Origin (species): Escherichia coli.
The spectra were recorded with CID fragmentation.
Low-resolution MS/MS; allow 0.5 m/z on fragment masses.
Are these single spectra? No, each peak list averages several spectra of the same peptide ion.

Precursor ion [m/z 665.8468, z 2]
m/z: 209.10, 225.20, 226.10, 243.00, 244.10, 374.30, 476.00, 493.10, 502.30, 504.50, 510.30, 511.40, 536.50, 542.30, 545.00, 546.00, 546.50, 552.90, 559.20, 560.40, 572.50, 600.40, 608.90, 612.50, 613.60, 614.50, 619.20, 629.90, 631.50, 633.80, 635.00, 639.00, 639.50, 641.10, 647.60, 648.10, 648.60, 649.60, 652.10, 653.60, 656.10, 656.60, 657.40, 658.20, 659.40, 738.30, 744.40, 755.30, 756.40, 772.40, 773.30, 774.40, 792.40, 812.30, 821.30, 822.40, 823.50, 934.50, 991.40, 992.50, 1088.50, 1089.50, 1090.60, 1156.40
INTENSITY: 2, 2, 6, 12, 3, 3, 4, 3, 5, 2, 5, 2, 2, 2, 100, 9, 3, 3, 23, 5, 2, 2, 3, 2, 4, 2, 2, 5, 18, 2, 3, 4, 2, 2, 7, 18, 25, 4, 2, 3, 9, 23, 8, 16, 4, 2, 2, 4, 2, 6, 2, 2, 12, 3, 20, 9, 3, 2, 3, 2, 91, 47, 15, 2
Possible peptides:
* NQPGLYVGQQAR - firm, 99%
PTMs: none | Intensity explained: 68% | Cleavages seen: 10 of 11 | Source protein: Outer membrane protein Slp (slp, P37194) | Location: 43-54
Peak identities:
mz,ion
225.20,b2-H2O
226.10,b2-NH3
243.00,b2
374.30,y3
493.10,b5-NH3
502.30,y4
510.30,b5
511.40,b5 iso1
542.30,y5-NH3
545.00,y10++
559.20,y5
608.90,y11++
656.10,b6-NH3
656.60,precursor-H2O++
658.20,y6
755.30,b7-NH3
756.40,b7-NH3 iso1
772.40,b7
773.30,b7 iso1
812.30,b8-NH3
821.30,y7
822.40,y7 iso1
934.50,y8
991.40,y9
992.50,y9 iso1
1088.50,y10
1089.50,y10 iso1
1156.40,b11